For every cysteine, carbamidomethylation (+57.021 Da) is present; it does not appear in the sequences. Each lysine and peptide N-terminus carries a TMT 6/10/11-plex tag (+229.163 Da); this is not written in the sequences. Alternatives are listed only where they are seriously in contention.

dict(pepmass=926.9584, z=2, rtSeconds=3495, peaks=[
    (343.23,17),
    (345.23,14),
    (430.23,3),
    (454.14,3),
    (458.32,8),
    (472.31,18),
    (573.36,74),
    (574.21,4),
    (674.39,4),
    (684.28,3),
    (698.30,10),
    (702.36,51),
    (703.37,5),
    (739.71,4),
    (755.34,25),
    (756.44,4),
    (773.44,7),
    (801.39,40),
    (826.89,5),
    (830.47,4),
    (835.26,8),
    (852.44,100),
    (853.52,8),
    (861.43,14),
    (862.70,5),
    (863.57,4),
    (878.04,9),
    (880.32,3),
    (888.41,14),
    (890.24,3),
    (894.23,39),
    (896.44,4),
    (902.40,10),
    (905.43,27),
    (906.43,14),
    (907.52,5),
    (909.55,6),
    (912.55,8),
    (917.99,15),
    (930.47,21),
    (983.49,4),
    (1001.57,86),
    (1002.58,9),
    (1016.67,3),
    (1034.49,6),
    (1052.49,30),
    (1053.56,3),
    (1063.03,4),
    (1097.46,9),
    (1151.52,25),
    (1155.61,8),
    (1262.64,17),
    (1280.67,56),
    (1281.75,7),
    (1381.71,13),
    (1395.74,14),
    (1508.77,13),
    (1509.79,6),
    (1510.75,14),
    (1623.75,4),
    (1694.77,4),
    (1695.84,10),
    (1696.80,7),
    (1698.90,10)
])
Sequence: DLDEVEAPGPEEPAR
Confidence in the match: high
Other candidates: none
Modifications: only the fixed ones
Calculated mass: 1851.9053 Da
Precursor error: -1.7 ppm
Matched intensity: 80%
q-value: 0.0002
From protein: Actin remodeling regulator NHS (NHS, Q6T4R5)
Location: 45-59
Neutral mass: 1851.902 Da
Order not shown by the fragments: P10-E11, P13-R15
Assignments:
| m/z | ion |
|---|---|
| 343.23 | y3 |
| 345.23 | b1 |
| 430.23 | a2 |
| 458.32 | b2 |
| 472.31 | y4 |
| 573.36 | b3 |
| 574.21 | b3 M+1 |
| 674.39 | a4 |
| 684.28 | b4-H2O |
| 698.30 | y6 or y13++ |
| 702.36 | b4 |
| 703.37 | b4 M+1 |
| 755.34 | y7 |
| 756.44 | y7 M+1 |
| 773.44 | a5 |
| 801.39 | b5 |
| 852.44 | y8 |
| 853.52 | y8 M+1 |
| 902.40 | a6 |
| 905.43 | y9-H2O |
| 912.55 | b6-H2O |
| 917.99 | precursor-H2O++ |
| 930.47 | b6 |
| 983.49 | b7-H2O |
| 1001.57 | b7 |
| 1002.58 | b7 M+1 |
| 1034.49 | y10-H2O |
| 1052.49 | y10 |
| 1053.56 | y10 M+1 |
| 1151.52 | y11 |
| 1155.61 | b9 |
| 1262.64 | y12-H2O |
| 1280.67 | y12 |
| 1281.75 | y12 M+1 |
| 1381.71 | b11 |
| 1395.74 | y13 |
| 1508.77 | y14 |
| 1509.79 | y14 M+1 |
| 1510.75 | b12 |

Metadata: Organism: Homo sapiens. Experimental condition: fraction: 2. Peptides were produced with trypsin as the protease. The spectra come from Orbitrap Fusion Lumos, and fragmentation was by CID. The fragment scans are low resolution (about ±0.5 m/z).